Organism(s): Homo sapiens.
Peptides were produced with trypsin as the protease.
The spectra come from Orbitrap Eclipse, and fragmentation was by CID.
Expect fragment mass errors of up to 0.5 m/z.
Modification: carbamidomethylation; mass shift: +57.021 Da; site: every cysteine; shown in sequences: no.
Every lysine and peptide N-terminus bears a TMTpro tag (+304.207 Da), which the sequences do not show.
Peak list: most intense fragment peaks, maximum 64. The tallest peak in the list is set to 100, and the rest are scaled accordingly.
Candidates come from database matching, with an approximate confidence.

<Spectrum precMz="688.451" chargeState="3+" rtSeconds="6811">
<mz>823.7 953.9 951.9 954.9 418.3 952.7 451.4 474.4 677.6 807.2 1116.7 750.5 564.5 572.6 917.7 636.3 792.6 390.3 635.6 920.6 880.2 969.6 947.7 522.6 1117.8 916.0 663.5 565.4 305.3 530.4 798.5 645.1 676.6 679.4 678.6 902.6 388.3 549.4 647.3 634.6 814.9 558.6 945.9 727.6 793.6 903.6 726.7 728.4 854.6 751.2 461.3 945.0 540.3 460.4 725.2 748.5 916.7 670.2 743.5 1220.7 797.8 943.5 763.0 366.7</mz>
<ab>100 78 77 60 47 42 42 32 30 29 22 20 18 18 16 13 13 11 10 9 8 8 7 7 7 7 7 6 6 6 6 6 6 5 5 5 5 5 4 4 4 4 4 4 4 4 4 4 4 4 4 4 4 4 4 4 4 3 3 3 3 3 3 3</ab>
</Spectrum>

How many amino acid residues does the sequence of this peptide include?
The peptide is 10 residues long.

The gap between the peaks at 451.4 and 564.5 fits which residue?
The residue mass of leucine or isoleucine (L/I) is 113.1, which matches the gap of 113.1.

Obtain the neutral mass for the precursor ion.
Applying (m/z − 1.00728) × 3 yields 2062.331 Da.

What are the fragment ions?
- 390.3: a1
- 418.3: b1
- 451.4: y1
- 474.4: b3++
- 564.5: y2
- 565.4: y2 13C
- 572.6: b5++
- 636.3: b6++
- 677.6: y3
- 678.6: y3 13C
- 750.5: b8++
- 792.6: y4
- 793.6: y4 13C
- 807.2: b9++
- 823.7: y9++
- 902.6: y5-H2O
- 920.6: y5
- 947.7: b3
- 1116.7: y7
- 1117.8: y7 13C

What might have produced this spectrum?
LPKPVQDLIK (0.99)